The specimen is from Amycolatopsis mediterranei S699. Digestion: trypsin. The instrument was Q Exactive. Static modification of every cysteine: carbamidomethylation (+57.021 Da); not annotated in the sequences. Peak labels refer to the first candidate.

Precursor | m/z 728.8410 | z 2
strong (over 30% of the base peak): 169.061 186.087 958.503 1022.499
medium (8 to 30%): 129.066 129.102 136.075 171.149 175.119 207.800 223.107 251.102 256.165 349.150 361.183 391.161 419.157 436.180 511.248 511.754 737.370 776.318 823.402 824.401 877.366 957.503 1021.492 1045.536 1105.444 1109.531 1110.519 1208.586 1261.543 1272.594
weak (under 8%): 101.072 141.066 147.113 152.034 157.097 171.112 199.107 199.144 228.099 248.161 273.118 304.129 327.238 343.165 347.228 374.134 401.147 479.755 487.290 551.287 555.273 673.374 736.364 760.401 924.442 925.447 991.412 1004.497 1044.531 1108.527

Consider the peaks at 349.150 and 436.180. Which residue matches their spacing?
For a gap of 87.030, the match is serine (S), with residue mass 87.032.

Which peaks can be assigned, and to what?
101.072 → imm Q
129.102 → y1-18
136.075 → imm Y
147.113 → y1
169.061 → b2-17
186.087 → b2
248.161 → y2
273.118 → int. SGQ
347.228 → y3
349.150 → b3
419.157 → b4-17
436.180 → b4
487.290 → y5-64
511.248 → y10^2+
551.287 → y5
736.364 → y7
823.402 → y8
924.442 → y9
925.447 → y9 iso1
957.503 → y10-64
1021.492 → y10
1044.531 → y11-64
1108.527 → y11

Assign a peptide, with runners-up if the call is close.
1) GQYSPTSGQGM[Oxidation]VTK 99%